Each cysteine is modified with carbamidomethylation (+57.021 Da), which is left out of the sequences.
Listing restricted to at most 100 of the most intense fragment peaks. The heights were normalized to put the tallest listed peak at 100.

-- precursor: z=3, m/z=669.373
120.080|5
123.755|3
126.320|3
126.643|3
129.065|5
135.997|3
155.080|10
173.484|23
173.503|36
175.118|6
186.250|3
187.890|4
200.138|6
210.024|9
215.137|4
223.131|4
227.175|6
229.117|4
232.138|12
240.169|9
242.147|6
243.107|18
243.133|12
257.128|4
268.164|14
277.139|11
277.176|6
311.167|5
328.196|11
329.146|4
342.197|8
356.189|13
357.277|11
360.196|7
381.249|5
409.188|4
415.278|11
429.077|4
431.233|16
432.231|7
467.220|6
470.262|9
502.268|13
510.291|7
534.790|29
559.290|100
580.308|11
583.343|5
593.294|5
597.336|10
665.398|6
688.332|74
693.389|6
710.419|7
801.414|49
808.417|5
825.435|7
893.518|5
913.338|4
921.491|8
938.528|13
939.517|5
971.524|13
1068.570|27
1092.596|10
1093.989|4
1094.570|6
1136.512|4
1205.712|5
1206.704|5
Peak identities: y1 +R = 175.118 | y2 +G = 232.138 | y3 +Q = 360.196 | y4 +A = 431.233 | y5 +A = 502.268 | y6 +G = 559.290 | y7 +E = 688.332 | y8 +I = 801.414 | y10 +GI = 971.524 | y11 +P = 1068.570 | y11(2+) = 534.790 | y18(2+) = 939.517 | b2 +GA = 129.065 | b3 +N = 243.107 | b4 +I = 356.189 | b6 +QL = 597.336 | b7 +L = 710.419 | b8 +D = 825.435 | b9 +L = 938.528 | b11 +PG = 1092.596 | b5-17 = 467.220 | b6-17 = 580.308 | b7-17 = 693.389 | b8-17 = 808.417 | b9-17 = 921.491 | a4 = 328.196 | PG internal = 155.080 | IE-28 internal = 215.137 | LL internal = 227.175 | LD internal = 229.117 | IQ internal = 242.147 | IE internal = 243.133 | LPG internal = 268.164 | EGAA internal = 329.146 | LLD internal = 342.197 | LPGI internal = 381.249 | PGIIE internal = 510.291
Candidates, best first:
1) GANIQLLDLPGIIEGAAQGR	99%
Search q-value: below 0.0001
Protein's organism: Mus musculus

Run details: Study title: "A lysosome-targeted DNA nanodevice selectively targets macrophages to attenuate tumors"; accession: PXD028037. The sample is from Mus musculus. Proteins were proteolysed with trypsin. Instrument: Orbitrap Fusion Lumos, HCD.